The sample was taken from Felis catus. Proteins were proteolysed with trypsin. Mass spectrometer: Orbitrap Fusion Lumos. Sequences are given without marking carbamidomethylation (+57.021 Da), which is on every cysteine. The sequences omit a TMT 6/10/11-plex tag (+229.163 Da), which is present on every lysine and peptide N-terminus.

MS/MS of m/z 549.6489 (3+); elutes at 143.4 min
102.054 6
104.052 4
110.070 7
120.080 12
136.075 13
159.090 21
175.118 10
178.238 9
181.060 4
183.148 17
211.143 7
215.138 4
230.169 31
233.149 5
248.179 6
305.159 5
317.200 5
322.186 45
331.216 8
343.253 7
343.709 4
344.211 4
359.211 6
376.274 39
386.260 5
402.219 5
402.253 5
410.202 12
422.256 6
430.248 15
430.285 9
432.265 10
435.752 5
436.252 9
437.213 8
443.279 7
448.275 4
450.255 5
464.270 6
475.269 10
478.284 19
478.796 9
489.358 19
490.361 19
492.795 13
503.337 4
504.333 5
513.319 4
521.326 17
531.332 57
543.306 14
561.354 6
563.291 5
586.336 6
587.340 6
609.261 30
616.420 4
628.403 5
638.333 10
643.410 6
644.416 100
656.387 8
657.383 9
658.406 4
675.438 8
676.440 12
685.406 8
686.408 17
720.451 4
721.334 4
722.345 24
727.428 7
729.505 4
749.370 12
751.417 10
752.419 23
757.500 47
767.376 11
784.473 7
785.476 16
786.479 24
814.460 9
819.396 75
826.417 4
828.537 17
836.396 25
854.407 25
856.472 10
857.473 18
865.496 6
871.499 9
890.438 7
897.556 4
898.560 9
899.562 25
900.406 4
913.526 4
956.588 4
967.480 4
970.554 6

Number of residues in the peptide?
Length: 13 residues.

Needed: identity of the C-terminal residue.
Arginine, i.e. R.

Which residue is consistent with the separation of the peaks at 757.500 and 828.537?
The separation is 71.037, consistent with alanine (A) at residue mass 71.037.

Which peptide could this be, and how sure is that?
TTVLLAPLGDDFR
Confidence: confident

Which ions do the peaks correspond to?
120.080	imm. F
175.118	y1
230.169	cleaved tag
305.159	y2-NH3
322.186	y2
331.216	b1
410.202	y7++
432.265	b2
437.213	y3
503.337	a3
513.319	b3-H2O
531.332	b3
609.261	y5
616.420	a4
644.416	b4
722.345	y6
729.505	a5
757.500	b5
819.396	y7
828.537	b6
890.438	y8

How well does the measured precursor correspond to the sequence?
Calculated m/z: 549.6487; error: +0.4 ppm.

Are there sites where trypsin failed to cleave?
No missed sites.

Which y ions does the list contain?
y1, y2, y3, y5, y6, y7 and y8.

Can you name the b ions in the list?
b1, b2, b3, b4, b5 and b6.